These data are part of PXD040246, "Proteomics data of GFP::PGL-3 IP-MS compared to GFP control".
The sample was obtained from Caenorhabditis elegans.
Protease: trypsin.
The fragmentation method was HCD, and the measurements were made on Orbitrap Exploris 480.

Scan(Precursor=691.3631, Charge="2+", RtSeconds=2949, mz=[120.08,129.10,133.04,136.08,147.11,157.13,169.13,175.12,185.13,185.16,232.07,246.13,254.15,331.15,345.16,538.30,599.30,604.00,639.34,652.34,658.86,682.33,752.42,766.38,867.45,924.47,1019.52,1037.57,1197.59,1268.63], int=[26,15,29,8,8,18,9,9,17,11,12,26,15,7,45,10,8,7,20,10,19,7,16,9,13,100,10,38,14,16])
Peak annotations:
| m/z | ion |
|---|---|
| 175.12 | y1+ +R |
| 538.30 | y4+ +SIY |
| 639.34 | y5+ +T |
| 752.42 | y6+ +L |
| 867.45 | y7+ +D |
| 924.47 | y8+ +G |
| 1037.57 | y9+ +L |
| 1197.59 | y10+ +C(+57.02) |
| 599.30 | y10++ |
| 1268.63 | y11+ +A |
| 185.13 | b2+ +IA |
| 345.16 | b3+ +C(+57.02) |
| 157.13 | a2+ |
| 232.07 | int AC(+57.02) |
| 133.04 | C(cam) immonium |
| 136.08 | Y immonium |
Suggested sequence: IAC(+57.02)LGDLTSIYR
Probability: 99%
Runners-up: none close
Elemental formula: C60H100N16O19S | Share of listed intensity explained: 68% | Bonds covered: 9 of 11 | Protein: Integrator complex subunit 5 (ints-5, Q9U267) | Observed mass: 1380.712 Da